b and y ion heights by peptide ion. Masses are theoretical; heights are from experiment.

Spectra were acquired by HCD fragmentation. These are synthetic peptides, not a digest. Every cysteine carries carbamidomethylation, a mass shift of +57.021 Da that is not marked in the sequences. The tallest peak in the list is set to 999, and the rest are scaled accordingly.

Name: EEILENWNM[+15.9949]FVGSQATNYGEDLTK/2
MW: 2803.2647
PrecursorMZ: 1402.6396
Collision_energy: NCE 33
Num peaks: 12
147.113 227 y1
248.160 270 y2
259.092 999 b2
372.177 504 b3
476.271 374 y4
605.314 163 y5
662.336 617 y6
825.399 391 y7
914.425 177 b7
939.442 630 y8
1040.490 405 y9
1383.639 505 y13

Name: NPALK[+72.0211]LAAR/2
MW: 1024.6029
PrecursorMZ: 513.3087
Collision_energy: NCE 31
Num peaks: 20
175.119 415 y1
212.103 587 b2
246.156 153 y2
283.140 394 b3
315.700 27 y5^2
317.193 394 y3
355.216 11 b6^2
372.242 94 y6^2
396.224 90 b4
407.761 16 y7^2
430.277 905 y4
456.287 699 y8^2
596.340 14 b5
630.393 764 y5
709.424 21 b6
743.477 999 y6
780.461 19 b7
814.515 490 y7
851.499 3 b8
911.567 44 y8

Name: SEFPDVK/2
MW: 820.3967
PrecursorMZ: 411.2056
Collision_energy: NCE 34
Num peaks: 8
147.113 577 y1
217.082 690 b2
229.634 92 y4^2
246.181 999 y2
361.208 204 y3
458.261 765 y4
605.329 422 y5
734.372 19 y6

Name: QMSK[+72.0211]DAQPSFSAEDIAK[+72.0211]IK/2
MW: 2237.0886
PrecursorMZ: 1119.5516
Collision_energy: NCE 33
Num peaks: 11
147.113 109 y1
260.106 109 b2
260.197 183 y2
347.138 87 b3
460.313 215 y3
531.350 250 y4
644.434 199 y5
759.461 95 y6
861.377 123 b7
1046.573 173 y9
1377.726 999 y12